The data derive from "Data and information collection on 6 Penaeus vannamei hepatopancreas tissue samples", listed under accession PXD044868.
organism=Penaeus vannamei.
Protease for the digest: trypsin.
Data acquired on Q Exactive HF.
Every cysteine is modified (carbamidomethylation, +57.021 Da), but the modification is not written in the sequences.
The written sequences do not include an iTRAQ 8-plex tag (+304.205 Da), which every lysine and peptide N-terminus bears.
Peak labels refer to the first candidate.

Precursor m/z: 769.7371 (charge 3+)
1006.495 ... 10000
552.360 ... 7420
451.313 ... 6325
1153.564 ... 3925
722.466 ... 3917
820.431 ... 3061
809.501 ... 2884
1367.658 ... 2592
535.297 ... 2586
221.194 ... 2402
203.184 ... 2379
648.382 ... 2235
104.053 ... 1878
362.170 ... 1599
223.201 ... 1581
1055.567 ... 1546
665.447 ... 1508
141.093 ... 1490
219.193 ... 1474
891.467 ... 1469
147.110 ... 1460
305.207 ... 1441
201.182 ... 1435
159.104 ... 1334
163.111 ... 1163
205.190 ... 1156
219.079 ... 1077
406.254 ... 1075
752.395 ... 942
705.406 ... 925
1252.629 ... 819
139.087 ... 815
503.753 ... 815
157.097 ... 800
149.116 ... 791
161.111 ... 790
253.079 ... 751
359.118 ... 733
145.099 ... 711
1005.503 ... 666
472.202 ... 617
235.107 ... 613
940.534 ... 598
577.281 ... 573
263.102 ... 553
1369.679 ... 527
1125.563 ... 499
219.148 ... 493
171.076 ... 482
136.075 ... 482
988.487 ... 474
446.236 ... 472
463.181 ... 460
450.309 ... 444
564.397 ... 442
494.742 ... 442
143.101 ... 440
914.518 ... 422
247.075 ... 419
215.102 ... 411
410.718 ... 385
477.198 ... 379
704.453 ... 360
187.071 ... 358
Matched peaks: [(451.313, "y1 +K"), (552.360, "y2 +T"), (665.447, "y3 +L"), (722.466, "y4 +G"), (809.501, "y5 +S"), (940.534, "y6 +M"), (1055.567, "y7 +D"), (406.254, "b1 +T"), (535.297, "b2 +E"), (648.382, "b3 +L"), (705.406, "b4 +G"), (820.431, "b5 +D"), (891.467, "b6 +A"), (1006.495, "b7 +D"), (1153.564, "b8 +F"), (1252.629, "b9 +V"), (1367.658, "b10 +D"), (704.453, "y4-H2O"), (988.487, "b7-H2O"), (1125.563, "a8"), (187.071, "internal DA"), (215.102, "internal VD"), (219.079, "internal MS"), (235.107, "internal DF-CO"), (247.075, "internal DM"), (263.102, "internal DF"), (359.118, "internal GDAD"), (362.170, "internal DFV"), (477.198, "internal DFVD"), (104.053, "immonium M")]
Interpretation: TELGDADFVDMSGLTK - 99%
Modifications: only the fixed ones | Formula: C86[13C]14H163N23[15N]2O34S | Theoretical neutral mass: 2306.1925 Da | Error: -1.3 ppm | Order not shown by the fragments: none